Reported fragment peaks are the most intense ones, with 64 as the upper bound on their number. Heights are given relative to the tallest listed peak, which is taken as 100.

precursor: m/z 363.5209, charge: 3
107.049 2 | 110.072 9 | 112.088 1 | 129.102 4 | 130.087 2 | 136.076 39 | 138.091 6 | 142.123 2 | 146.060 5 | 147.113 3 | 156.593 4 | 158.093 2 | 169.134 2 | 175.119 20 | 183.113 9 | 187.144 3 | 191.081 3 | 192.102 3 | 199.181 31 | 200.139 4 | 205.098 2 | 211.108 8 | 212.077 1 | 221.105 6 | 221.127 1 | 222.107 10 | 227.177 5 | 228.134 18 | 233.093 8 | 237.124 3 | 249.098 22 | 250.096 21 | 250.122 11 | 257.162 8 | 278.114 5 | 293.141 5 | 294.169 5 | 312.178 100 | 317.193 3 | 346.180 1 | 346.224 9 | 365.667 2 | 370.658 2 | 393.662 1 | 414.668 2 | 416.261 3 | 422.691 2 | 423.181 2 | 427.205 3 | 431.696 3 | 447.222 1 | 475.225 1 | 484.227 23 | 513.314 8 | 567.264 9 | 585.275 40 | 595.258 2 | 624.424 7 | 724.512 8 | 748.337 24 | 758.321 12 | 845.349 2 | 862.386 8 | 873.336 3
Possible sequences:
  ILNYTGDHR	very high
Modified residues: none | Elemental formula: C47H73N15O15 | Cleavages seen: 7 of 8 | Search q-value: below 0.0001 | Protein: Uncharacterized HTH-type transcriptional regulator YdhC (ydhC, O05494) | Location: 168-176 | Taxon: Bacillus subtilis | Precursor neutral mass: 1087.541 Da | Order not shown by the fragments: none
Interpreted peaks: 110.072 = imm. H | 112.088 = imm. R-NH3 | 136.076 = imm. Y | 156.593 = y2^2 | 158.093 = y1-NH3 | 175.119 = y1 | 199.181 = a2 | 200.139 = int(LN-CO) | 205.098 = y3-H2O^2 | 227.177 = b2 | 228.134 = int(LN) | 278.114 = int(NY) | 293.141 = y5^2 | 294.169 = y2-H2O | 312.178 = y2 | 365.667 = y6-H2O^2 | 422.691 = y7-H2O^2 | 423.181 = y7-NH3^2 | 427.205 = y3 | 431.696 = y7^2 | 484.227 = y4 | 567.264 = y5-H2O | 585.275 = y5 | 748.337 = y6 | 845.349 = y7-NH3 | 862.386 = y7

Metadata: Source organism: Bacillus subtilis subsp. subtilis str. 168. Sample details: strain: 168. enzyme=trypsin. The mass spectrometer was Q Exactive.